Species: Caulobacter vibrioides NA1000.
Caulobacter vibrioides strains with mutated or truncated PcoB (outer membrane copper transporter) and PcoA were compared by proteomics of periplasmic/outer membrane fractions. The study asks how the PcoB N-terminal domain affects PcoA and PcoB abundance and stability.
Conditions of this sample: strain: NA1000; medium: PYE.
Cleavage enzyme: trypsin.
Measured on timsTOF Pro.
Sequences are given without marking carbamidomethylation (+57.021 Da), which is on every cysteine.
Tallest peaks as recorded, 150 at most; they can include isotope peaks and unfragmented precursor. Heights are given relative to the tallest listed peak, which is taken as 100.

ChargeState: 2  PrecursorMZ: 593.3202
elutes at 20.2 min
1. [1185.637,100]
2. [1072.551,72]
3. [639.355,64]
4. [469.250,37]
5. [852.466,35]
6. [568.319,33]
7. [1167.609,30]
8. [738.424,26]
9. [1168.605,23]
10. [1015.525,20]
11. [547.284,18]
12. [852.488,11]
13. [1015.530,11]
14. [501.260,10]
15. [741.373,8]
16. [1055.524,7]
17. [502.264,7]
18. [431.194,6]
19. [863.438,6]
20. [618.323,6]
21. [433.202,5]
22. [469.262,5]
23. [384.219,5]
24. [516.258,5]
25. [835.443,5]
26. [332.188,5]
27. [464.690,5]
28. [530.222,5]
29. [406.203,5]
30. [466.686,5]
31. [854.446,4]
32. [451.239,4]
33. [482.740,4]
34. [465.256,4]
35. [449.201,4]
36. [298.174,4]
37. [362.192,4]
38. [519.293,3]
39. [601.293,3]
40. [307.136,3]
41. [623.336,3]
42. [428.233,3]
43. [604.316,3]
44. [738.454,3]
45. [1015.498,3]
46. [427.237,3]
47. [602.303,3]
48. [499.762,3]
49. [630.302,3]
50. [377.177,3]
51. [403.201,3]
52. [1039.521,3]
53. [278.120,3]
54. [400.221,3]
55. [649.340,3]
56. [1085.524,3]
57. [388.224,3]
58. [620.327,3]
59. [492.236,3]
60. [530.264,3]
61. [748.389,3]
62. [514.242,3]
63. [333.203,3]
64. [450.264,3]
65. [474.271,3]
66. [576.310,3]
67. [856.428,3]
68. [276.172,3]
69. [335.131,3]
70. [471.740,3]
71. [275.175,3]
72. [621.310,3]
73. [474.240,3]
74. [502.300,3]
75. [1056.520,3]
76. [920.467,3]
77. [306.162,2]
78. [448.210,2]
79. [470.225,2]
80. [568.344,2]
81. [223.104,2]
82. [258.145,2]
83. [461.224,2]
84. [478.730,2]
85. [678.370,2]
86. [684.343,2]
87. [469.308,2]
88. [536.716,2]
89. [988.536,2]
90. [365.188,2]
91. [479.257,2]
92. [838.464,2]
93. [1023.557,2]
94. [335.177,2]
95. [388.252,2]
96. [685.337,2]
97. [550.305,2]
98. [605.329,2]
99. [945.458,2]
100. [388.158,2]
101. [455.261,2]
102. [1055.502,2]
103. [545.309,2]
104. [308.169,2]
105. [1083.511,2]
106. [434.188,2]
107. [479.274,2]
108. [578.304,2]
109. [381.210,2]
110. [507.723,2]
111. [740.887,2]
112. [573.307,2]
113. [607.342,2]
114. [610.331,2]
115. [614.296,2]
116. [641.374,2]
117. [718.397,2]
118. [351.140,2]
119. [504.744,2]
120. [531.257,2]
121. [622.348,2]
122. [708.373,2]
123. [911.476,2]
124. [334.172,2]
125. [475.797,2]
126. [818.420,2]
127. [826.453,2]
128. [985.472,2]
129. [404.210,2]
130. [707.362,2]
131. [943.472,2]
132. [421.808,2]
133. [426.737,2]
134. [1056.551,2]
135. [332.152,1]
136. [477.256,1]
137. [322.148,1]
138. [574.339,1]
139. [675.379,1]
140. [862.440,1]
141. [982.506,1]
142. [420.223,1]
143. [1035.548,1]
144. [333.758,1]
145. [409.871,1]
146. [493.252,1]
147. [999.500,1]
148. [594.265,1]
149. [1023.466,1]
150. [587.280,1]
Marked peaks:
* 332.188 = y3
* 469.250 = y4
* 568.319 = y5
* 639.355 = y6
* 738.424 = y7
* 852.466 = y8
* 426.737 = y8++
* 1015.530 = y9
* 1072.551 = y10
* 334.172 = b3
* 547.284 = b5
* 618.323 = b6
* 854.446 = b8
* 911.476 = b9
* 1039.521 = b10
* 258.145 = y2-NH3
* 451.239 = y4-H2O
* 835.443 = y8-NH3
* 1055.524 = y10-NH3
* 431.194 = b4-NH3
* 530.264 = b5-NH3
* 601.293 = b6-NH3
* 519.293 = a5
* 826.453 = a8
* 1185.637 = precursor
* 308.169 = int(AVH)
* 335.131 = int(GYN)
* 1056.520 = y10-NH3 isotope
Best match: LGYNVAVHGQK
Estimated probability: 99%
Modified residues: none; Calculated monoisotopic mass: 1184.6302 Da; Precursor error: -3.7 ppm; Share of listed intensity explained: 54%; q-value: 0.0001; Protein: Exodeoxyribonuclease III (CCNA_02090, A0A0H3C856); Location: 50-60; Taxon: Caulobacter vibrioides; Order not fixed by the main ion series: none